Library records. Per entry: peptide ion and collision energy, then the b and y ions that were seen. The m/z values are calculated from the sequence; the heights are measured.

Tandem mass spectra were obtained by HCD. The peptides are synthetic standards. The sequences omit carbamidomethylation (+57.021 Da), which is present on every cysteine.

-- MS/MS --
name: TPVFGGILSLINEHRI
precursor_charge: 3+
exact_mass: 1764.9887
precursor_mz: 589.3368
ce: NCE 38
Mass;Int.;Ion
132.102;11;y1
199.108;299;b2
213.135;26;y3²⁺
277.656;8;y4²⁺
288.203;151;y2
298.176;233;b3
334.677;73;y5²⁺
391.219;99;y6²⁺
425.262;493;y3
445.245;71;b4
447.761;30;y7²⁺
491.277;70;y8²⁺
502.266;27;b5
547.819;59;y9²⁺
554.305;176;y4
559.287;114;b6
632.872;22;y11²⁺
661.383;40;y12²⁺
668.347;999;y5
672.372;233;b7
734.917;60;y13²⁺
781.432;598;y6
784.451;10;y14²⁺
785.456;55;b8
872.488;29;b9
981.548;621;y8
1094.632;290;y9
1207.716;18;y10
1264.737;24;y11
1321.759;68;y12
1468.827;12;y13

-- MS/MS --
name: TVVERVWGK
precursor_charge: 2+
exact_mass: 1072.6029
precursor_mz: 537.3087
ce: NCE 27
Mass;Int.;Ion
147.113;81;y1
201.123;483;b2
204.134;202;y2
300.192;50;b3
387.716;6;y6²⁺
390.214;105;y3
429.234;14;b4
435.745;5;b7²⁺
437.251;404;y7²⁺
464.256;7;b8²⁺
486.785;142;y8²⁺
489.282;19;y4
585.336;46;b5
645.383;71;y5
684.404;110;b6
774.426;246;y6
870.483;192;b7
873.494;999;y7
927.505;105;b8
972.562;20;y8

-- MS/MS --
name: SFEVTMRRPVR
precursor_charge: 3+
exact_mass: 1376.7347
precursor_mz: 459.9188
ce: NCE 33
Mass;Int.;Ion
175.119;293;y1
186.124;19;y3²⁺
235.108;363;b2
264.174;62;y4²⁺
342.225;19;y5²⁺
364.150;127;b3
371.240;212;y3
407.745;44;y6²⁺
458.269;161;y7²⁺
463.219;7;b4
504.258;82;b8²⁺
507.803;346;y8²⁺
552.785;17;b9²⁺
572.324;999;y9²⁺
602.319;73;b10²⁺
645.859;165;y10²⁺
851.408;13;b7

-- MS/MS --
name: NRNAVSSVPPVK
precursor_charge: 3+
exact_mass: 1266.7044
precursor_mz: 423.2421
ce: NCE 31
Mass;Int.;Ion
147.113;117;y1
193.101;13;b3²⁺
220.647;67;y4²⁺
228.619;80;b4²⁺
246.181;19;y2
270.181;11;y5²⁺
271.151;25;b2
278.154;22;b5²⁺
321.670;16;b6²⁺
343.234;154;y3
385.194;240;b3
414.720;21;b8²⁺
440.287;999;y4
456.231;883;b4
539.355;81;y5
555.300;165;b5
626.387;70;y6
642.332;23;b6
713.419;305;y7
729.364;106;b7
812.488;7;y8

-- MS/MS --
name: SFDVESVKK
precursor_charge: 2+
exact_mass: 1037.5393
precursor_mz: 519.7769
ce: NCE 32
Mass;Int.;Ion
147.113;79;y1
235.108;353;b2
275.208;194;y2
345.213;18;y6²⁺
350.135;379;b3
374.276;43;y3
402.727;70;y7²⁺
449.203;26;b4
461.308;165;y4
476.261;143;y8²⁺
578.246;11;b5
590.351;293;y5
665.278;7;b6
689.419;295;y6
764.346;2;b7
804.446;999;y7
951.515;27;y8